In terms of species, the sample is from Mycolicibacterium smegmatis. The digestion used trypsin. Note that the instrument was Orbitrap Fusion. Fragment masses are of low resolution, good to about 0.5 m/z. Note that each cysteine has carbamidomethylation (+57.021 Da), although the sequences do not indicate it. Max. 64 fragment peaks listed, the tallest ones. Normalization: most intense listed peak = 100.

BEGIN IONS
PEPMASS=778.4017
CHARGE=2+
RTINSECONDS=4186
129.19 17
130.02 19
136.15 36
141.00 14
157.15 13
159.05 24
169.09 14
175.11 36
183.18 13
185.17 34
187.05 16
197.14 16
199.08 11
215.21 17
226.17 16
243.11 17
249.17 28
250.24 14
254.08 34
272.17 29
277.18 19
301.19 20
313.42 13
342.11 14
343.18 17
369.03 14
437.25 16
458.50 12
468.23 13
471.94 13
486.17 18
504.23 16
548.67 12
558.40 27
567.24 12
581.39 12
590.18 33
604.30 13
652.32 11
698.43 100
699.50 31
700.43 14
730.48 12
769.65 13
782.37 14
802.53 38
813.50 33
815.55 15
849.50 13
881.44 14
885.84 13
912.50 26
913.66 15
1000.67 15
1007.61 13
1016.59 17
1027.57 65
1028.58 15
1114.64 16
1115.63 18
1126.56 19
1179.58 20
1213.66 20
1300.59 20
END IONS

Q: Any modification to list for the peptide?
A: Modifications to report: none.

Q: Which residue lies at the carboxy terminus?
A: R = arginine.

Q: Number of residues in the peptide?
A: Its length is 15 residues.

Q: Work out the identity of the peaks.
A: y1 +R (175.11), y6 (698.43), y7 +D (813.50), y8 +V (912.50), y9 +D (1027.57), y10 +V (1126.56), y11 +S (1213.66), y12 +S (1300.59), b2 +AS (159.05), b4 +PS (343.18), y1-H2O (157.15), b2-H2O (141.00), precursor-H2O²⁺ (769.65), y6 iso1 (699.50), y8 iso1 (913.66), y9 iso1 (1028.58)

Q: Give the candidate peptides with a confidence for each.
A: ASPSSVDVDPLALER
Match confidence: very strong, 99%
Other candidates: none close

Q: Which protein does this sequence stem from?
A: Regulatory protein, MarR (MSMEG_0538, A0QPW1), residues 2 to 16.

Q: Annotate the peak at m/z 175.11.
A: The peak at m/z 175.11 is y1: the last residue (R), charge 1+.

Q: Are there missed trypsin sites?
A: Zero missed sites.

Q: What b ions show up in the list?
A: b2 and b4.